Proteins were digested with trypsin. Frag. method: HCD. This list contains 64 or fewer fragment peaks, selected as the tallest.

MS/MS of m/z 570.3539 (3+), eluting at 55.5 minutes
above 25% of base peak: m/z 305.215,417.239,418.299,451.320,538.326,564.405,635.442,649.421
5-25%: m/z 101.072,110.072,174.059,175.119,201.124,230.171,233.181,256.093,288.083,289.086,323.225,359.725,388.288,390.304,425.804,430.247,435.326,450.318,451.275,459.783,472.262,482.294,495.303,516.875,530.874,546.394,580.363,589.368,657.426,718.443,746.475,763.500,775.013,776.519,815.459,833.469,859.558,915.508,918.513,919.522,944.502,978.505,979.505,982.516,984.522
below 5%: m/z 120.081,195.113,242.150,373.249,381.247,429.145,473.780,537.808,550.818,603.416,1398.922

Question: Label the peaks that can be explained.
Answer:
y1 +K[+304.2071]	451.320
y2 +I	564.405
y3 +A	635.442
y4 +Q	763.500
b2 +LK[+304.2071]	546.394
b3 +G	603.416
b4 +D	718.443
b4 2+	359.725
b5 +D	833.469
b5 2+	417.239
b6 2+ +L	473.780
b7 2+ +Q	537.808
y4-NH3	746.475
y5-NH3	859.558
b5-H2O	815.459
int GDD	288.083
imm(Q)	101.072
whole tag	305.215

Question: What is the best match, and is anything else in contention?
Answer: {"LK[+304.2071]GDDLQAIK[+304.2071]": "99%"}

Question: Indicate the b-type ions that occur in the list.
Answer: b2, b3, b4, b5, b6 and b7.

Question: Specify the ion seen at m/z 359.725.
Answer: That peak, m/z 359.725, is b4 2+: the first 4 residues (LKGD), charge 2+.